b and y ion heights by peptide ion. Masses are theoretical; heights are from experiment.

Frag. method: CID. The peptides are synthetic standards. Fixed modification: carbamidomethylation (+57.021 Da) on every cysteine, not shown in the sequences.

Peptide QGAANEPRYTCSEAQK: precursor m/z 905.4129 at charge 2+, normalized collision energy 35
346.208=10 (y3)
620.293=20 (y10(2+))
668.300=10 (b7)
722.314=20 (y6)
741.836=10 (y12(2+))
777.354=10 (y13(2+))
812.873=30 (y14(2+))
823.361=90 (y7)
824.401=10 (b8)
832.360=70 (b15(2+))
841.384=100 (y15(2+))
1088.512=10 (b10)
1239.579=80 (y10)
1464.617=10 (b13)
1535.654=30 (b14)

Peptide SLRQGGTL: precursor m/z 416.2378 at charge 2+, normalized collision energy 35
132.102=23 (y1)
201.123=34 (b2)
233.150=21 (y2)
243.145=1 (b4(2+))
271.656=3 (b5(2+))
290.171=4 (y3)
300.167=3 (b6(2+))
316.180=1 (y6(2+))
347.193=3 (y4)
350.690=64 (b7(2+))
357.224=37 (b3)
372.722=7 (y7(2+))
475.251=20 (y5)
485.283=19 (b4)
542.305=19 (b5)
599.326=30 (b6)
631.352=100 (y6)
700.374=97 (b7)

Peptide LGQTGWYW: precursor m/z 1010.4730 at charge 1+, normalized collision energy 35
299.171=1 (b3)
368.160=14 (y2)
400.219=3 (b4)
457.241=3 (b5)
554.240=7 (y3)
611.261=4 (y4)
643.320=57 (b6)
712.309=22 (y5)
806.383=100 (b7)
840.367=8 (y6)
897.389=6 (y7)

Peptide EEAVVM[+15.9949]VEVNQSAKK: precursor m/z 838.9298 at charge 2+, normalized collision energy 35
275.208=5 (y2)
330.130=15 (b3)
346.245=5 (y3)
429.198=15 (b4)
433.277=18 (y4)
528.266=10 (b5)
561.336=8 (y5)
575.300=10 (y10(2+))
624.834=40 (y11(2+))
674.369=38 (y12(2+))
675.302=60 (b6)
709.887=52 (y13(2+))
765.877=8 (b14(2+))
774.370=100 (b7)
903.413=95 (b8)
1002.481=65 (b9)
1116.524=2 (b10)
1149.593=75 (y10)
1244.583=5 (b11)
1248.662=80 (y11)
1347.730=5 (y12)
1402.652=5 (b13)
1418.767=2 (y13)
1530.747=5 (b14)

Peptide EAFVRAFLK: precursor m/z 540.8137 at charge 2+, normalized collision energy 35
201.087=9 (b2)
260.197=25 (y2)
302.166=4 (b5(2+))
317.705=1 (y5(2+))
348.155=9 (b3)
367.240=6 (y6(2+))
407.265=10 (y3)
411.219=3 (b7(2+))
440.774=64 (y7(2+))
447.224=3 (b4)
467.761=4 (b8(2+))
476.292=85 (y8(2+))
478.302=14 (y4)
603.325=11 (b5)
634.404=32 (y5)
674.362=11 (b6)
733.472=29 (y6)
821.430=51 (b7)
880.540=34 (y7)
934.515=100 (b8)
951.577=5 (y8)

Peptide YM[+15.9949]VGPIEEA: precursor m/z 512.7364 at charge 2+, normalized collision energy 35
219.098=20 (y2)
311.106=100 (b2)
348.140=30 (y3)
410.174=20 (b3)
461.224=10 (y4)
467.196=90 (b4)
615.298=20 (y6)
677.333=80 (b6)
806.375=80 (b7)
861.402=30 (y8)
935.418=20 (b8)

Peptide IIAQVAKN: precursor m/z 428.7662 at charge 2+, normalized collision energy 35
133.061=12 (y1)
227.175=35 (b2)
261.156=10 (y2)
280.164=2 (y5(2+))
298.213=8 (b3)
315.682=4 (y6(2+))
332.193=13 (y3)
362.739=5 (b7(2+))
372.224=4 (y7(2+))
525.340=13 (b5)
559.320=9 (y5)
596.377=18 (b6)
630.357=100 (y6)
724.472=38 (b7)
743.441=4 (y7)